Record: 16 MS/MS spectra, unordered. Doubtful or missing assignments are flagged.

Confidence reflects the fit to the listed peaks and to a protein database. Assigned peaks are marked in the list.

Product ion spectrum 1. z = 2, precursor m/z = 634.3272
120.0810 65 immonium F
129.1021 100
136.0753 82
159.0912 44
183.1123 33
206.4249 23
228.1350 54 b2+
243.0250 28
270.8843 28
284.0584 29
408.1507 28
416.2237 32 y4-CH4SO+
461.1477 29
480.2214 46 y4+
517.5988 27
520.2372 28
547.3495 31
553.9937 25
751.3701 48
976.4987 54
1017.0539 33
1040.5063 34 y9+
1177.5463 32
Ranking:
#1 INSFNLVTGM(+15.99)R (tentative, 60%)

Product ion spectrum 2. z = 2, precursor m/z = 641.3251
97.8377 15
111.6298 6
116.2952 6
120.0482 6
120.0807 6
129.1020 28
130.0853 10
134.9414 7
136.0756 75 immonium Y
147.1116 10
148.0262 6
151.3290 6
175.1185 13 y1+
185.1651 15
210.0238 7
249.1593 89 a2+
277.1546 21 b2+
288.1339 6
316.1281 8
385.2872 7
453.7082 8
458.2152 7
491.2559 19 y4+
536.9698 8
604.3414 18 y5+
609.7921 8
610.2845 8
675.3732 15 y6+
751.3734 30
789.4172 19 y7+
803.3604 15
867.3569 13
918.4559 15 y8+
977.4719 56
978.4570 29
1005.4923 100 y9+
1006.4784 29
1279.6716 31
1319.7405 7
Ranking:
#1 YISENALSTQR (confident, 99%)
Mass error: -0.3 ppm; Matched intensity: 49%; Bond coverage: 7 of 10; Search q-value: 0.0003; Source protein: TonB-linked outer membrane protein, SusC/RagA family (SAMN05444388_10228, A0A1M5IBV6); Organism: Flavobacterium johnsoniae

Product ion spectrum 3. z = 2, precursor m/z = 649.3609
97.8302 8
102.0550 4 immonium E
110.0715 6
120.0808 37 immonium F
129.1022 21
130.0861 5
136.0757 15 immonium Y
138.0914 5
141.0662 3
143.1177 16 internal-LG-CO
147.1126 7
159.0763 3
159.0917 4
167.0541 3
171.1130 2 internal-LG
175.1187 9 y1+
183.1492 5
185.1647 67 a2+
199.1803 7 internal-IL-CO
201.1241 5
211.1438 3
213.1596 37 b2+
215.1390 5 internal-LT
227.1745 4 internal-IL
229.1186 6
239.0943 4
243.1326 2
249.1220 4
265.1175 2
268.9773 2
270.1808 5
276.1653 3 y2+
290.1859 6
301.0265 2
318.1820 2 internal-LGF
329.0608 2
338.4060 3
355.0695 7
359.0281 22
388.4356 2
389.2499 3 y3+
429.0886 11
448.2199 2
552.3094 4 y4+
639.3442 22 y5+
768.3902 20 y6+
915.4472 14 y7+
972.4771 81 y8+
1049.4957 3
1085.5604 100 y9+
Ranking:
#1 VILGFESYLTR (confident, 99%)
Mass error: -0.4 ppm; Matched intensity: 73%; Bond coverage: 9 of 10; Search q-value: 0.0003; Source protein: Acriflavin resistance protein (Fjoh_1268, A5FKH7); Organism: Flavobacterium johnsoniae

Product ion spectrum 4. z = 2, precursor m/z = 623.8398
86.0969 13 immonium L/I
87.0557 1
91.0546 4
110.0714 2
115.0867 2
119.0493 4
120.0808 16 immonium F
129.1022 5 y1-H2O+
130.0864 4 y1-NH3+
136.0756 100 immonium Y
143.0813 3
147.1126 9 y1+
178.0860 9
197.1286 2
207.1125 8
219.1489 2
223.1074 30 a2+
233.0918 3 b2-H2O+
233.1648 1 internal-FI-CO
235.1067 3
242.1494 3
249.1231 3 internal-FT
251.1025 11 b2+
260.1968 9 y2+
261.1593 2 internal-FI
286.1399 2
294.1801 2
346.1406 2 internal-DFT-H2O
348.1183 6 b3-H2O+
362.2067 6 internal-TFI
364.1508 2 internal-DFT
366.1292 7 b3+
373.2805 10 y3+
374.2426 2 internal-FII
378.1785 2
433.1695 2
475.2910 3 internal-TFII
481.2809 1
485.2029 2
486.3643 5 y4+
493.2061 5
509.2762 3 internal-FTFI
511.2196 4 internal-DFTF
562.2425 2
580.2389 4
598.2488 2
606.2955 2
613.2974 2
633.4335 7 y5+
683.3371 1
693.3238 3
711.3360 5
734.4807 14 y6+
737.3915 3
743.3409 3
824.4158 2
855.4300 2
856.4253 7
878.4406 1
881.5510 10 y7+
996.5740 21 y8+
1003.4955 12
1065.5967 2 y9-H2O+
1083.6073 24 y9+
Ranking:
#1 YSDFTFIILK (confident, 99%)
Mass error: +0.4 ppm; Matched intensity: 75%; Bond coverage: 9 of 9; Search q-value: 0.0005

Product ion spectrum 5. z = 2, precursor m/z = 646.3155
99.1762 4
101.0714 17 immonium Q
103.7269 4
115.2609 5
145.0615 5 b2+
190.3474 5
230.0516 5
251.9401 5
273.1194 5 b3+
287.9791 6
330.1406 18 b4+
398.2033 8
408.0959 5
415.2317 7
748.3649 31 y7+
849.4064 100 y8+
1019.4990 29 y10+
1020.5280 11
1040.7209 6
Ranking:
#1 SGQGITSTEAANR (fairly confident, 90%)
Mass error: +0.0 ppm; Matched intensity: 74%; Bond coverage: 5 of 12; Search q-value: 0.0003

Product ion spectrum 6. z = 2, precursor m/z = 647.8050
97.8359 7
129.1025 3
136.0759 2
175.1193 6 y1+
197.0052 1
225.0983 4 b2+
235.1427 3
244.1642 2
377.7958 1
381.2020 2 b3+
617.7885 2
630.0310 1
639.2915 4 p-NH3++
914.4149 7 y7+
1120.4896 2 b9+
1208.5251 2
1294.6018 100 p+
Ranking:
#1 SHRPFEHNDR (fairly confident, 90%)
Mass error: -0.6 ppm; Matched intensity: 84%; Bond coverage: 3 of 9; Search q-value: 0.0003

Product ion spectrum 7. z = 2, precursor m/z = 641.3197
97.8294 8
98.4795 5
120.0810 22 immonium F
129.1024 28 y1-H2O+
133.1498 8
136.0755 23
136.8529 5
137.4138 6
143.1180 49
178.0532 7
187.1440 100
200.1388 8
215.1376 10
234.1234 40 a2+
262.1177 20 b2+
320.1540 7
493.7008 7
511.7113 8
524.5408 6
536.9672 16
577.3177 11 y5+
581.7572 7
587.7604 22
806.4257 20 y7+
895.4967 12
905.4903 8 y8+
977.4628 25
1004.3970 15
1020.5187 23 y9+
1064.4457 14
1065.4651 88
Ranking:
#1 NFDVTQESTLK (fairly confident, 90%)
Mass error: +0.0 ppm; Matched intensity: 27%; Bond coverage: 4 of 10; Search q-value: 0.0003; Source protein: Thiamine-monophosphate kinase (thiL, A0A1J7CCQ4); Organism: Flavobacterium johnsoniae

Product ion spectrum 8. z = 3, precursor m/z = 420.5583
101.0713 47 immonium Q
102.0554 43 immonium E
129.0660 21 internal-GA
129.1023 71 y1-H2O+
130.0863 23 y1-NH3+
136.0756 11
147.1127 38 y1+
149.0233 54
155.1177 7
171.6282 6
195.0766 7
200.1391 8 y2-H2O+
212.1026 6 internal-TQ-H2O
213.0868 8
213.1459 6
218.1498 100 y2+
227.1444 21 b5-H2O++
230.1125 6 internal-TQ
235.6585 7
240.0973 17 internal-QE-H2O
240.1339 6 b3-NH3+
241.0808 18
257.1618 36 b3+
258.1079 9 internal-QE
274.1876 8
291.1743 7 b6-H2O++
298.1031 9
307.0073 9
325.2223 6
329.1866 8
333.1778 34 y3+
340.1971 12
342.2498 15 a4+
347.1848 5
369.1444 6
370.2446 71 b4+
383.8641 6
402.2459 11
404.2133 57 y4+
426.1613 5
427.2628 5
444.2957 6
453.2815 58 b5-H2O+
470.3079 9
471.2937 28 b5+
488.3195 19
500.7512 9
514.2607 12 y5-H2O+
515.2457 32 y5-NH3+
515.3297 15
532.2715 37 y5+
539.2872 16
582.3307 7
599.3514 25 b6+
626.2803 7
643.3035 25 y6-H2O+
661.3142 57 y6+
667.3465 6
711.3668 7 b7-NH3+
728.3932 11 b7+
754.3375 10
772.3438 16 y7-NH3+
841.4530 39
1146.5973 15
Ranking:
#1 KGALTQEQADAK (confident, 99%)
Mass error: +1.1 ppm; Matched intensity: 72%; Bond coverage: 9 of 11; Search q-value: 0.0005; Source protein: Small ribosomal subunit protein bS16 (rpsP, A5FKD9); Organism: Flavobacterium johnsoniae

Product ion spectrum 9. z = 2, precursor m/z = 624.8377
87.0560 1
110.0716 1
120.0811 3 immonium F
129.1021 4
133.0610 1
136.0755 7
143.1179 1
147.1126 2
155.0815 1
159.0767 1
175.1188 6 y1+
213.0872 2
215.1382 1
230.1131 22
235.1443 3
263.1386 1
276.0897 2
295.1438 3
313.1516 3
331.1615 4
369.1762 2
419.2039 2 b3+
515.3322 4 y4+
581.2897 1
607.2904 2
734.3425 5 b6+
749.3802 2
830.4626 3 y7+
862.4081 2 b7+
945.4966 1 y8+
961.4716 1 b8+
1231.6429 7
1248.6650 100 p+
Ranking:
#1 RFDISDQVIR (fairly confident, 90%)
Mass error: -1.1 ppm; Matched intensity: 63%; Bond coverage: 6 of 9; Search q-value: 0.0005

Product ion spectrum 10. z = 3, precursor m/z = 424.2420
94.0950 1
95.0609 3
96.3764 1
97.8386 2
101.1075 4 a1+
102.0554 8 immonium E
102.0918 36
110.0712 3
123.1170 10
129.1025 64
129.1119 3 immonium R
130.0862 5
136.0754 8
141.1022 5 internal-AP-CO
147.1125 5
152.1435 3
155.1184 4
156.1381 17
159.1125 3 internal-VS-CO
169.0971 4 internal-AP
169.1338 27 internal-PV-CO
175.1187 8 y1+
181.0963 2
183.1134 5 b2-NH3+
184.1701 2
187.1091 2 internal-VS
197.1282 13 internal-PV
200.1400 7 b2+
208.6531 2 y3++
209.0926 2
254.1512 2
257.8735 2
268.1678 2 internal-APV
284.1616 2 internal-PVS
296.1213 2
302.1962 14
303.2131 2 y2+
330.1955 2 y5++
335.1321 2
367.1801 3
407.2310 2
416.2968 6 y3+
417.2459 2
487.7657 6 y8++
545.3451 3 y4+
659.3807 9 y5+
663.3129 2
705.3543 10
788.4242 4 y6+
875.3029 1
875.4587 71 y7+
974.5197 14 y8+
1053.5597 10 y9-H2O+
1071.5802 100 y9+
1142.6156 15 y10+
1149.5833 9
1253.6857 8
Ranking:
#1 KAPVSENELKR (confident, 99%)
Mass error: +0.1 ppm; Matched intensity: 59%; Bond coverage: 10 of 10; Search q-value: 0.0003

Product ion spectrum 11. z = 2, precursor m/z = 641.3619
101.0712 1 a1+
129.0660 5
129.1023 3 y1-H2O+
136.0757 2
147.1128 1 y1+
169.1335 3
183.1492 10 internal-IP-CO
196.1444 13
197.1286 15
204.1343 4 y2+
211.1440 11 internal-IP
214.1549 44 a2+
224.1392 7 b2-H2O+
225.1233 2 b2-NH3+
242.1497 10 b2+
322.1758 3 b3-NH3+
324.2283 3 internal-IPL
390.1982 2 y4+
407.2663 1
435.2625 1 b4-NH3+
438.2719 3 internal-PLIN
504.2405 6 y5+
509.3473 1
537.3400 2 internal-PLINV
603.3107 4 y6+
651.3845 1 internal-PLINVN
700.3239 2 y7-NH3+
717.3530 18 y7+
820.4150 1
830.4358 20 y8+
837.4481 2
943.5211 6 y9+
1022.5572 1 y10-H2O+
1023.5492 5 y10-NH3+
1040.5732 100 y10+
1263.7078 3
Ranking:
#1 QIPLINVNGEGK (confident, 99%)
Mass error: +0.3 ppm; Matched intensity: 85%; Bond coverage: 9 of 11; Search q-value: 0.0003; Source protein: DUF541 domain-containing protein (SAMN05444388_11433, A0A1M6XYU0); Organism: Flavobacterium johnsoniae

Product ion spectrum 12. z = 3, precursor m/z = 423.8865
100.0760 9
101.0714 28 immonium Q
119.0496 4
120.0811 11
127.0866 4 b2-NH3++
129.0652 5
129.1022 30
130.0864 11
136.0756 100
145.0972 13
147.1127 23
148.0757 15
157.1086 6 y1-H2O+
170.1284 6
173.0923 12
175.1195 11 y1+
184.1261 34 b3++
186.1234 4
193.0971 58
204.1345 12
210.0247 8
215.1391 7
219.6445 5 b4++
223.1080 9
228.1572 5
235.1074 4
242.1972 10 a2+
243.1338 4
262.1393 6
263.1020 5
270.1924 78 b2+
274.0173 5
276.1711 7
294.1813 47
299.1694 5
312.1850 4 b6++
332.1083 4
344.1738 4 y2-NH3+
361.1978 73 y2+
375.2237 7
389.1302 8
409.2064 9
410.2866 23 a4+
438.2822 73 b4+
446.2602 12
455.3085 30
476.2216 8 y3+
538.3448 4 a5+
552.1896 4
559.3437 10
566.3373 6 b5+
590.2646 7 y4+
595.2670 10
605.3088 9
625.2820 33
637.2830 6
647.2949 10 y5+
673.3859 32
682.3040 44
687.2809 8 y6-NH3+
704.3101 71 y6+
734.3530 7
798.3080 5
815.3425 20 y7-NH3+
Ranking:
#1 RIPAQGGNDWR (confident, 99%)
Mass error: +0.2 ppm; Matched intensity: 43%; Bond coverage: 9 of 10; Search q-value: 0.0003

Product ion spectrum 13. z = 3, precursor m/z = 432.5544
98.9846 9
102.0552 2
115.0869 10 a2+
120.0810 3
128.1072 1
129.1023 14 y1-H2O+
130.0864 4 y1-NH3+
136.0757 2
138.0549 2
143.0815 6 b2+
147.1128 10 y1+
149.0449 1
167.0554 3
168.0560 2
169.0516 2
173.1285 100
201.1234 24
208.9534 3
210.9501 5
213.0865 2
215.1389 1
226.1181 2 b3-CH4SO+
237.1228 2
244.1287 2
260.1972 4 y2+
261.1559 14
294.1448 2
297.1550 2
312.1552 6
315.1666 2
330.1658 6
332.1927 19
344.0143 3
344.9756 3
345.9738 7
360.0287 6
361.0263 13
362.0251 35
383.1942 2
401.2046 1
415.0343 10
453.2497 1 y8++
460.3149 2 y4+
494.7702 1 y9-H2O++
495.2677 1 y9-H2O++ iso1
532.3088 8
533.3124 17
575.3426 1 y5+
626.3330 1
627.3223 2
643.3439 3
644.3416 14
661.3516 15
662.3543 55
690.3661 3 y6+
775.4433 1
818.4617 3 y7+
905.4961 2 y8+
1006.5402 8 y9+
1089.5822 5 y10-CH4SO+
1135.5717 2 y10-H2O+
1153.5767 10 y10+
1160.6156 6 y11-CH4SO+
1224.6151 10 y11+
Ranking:
#1 AAM(+15.99)TSKDDSILK (confident, 99%)
Mass error: -1.9 ppm; Matched intensity: 20%; Bond coverage: 10 of 11; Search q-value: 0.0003; Source protein: Ankyrin (Fjoh_4067, A5FCJ6); Organism: Flavobacterium johnsoniae

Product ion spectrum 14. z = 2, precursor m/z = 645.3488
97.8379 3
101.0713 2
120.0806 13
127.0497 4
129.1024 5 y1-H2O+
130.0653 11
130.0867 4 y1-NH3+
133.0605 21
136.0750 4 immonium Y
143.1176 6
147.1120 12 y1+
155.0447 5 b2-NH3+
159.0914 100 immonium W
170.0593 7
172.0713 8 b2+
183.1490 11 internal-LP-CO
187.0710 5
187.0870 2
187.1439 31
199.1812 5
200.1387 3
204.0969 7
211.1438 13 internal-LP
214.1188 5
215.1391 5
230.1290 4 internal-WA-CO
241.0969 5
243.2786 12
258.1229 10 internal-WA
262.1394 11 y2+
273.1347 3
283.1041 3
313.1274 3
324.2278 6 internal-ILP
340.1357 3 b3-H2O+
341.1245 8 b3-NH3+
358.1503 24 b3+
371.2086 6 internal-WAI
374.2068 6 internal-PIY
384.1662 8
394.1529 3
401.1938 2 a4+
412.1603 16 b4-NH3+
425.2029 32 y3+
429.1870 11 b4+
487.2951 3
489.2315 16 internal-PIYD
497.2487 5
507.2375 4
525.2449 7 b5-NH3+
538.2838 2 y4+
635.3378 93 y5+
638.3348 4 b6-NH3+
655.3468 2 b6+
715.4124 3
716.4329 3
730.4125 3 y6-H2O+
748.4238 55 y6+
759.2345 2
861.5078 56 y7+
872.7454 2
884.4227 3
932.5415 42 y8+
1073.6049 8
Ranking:
#1 GNWAILPIYDK (confident, 99%)
Mass error: +1.1 ppm; Matched intensity: 75%; Bond coverage: 9 of 10; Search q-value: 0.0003

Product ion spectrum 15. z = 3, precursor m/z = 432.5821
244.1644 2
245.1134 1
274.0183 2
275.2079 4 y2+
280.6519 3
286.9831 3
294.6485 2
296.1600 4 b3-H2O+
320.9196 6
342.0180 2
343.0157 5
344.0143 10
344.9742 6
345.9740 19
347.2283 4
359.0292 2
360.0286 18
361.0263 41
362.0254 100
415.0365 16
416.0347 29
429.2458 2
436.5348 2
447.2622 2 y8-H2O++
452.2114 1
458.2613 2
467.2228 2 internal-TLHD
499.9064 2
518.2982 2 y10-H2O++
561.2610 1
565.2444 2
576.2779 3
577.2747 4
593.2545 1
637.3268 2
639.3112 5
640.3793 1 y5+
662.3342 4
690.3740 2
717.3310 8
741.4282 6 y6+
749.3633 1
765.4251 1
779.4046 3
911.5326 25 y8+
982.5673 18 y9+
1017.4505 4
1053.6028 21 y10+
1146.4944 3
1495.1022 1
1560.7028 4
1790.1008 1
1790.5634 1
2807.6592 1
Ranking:
#1 EIAAGLTLHDKK (confident, 99%)
Mass error: -0.0 ppm; Matched intensity: 21%; Bond coverage: 6 of 11; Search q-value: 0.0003; Source protein: DUF4861 domain-containing protein (Fjoh_4187, A5FC67); Organism: Flavobacterium johnsoniae

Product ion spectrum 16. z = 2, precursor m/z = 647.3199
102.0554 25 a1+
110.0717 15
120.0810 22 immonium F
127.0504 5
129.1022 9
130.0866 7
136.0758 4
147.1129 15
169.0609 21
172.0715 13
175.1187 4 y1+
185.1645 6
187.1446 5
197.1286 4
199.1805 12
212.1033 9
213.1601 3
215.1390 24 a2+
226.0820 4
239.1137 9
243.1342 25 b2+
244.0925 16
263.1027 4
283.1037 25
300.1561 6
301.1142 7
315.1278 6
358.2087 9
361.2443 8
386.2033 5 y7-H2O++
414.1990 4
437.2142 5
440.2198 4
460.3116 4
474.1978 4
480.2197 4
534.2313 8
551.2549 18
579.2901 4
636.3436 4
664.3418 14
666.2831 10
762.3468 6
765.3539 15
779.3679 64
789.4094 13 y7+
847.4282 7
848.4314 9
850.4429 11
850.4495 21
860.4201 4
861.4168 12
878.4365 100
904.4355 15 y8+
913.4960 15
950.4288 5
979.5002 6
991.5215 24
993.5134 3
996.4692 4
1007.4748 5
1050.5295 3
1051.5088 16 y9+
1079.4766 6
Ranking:
#1 ELFDSEDALVR (fairly confident, 90%)
Mass error: +0.3 ppm; Matched intensity: 19%; Bond coverage: 4 of 10; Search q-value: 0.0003

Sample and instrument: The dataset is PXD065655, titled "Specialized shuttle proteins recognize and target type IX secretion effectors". The sample analysed here came from Flavobacterium johnsoniae. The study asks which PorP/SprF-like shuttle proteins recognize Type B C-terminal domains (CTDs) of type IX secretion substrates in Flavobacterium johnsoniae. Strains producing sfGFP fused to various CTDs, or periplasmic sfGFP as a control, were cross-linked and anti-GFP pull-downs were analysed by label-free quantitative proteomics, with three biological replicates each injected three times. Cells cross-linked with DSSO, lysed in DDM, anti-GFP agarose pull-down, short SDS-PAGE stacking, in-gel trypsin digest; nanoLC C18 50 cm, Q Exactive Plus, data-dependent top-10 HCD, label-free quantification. The sample was digested using trypsin. Measurements were performed with Q Exactive Plus as the instrument. Fragments with a clear isotope pattern were recalculated as singly charged ions.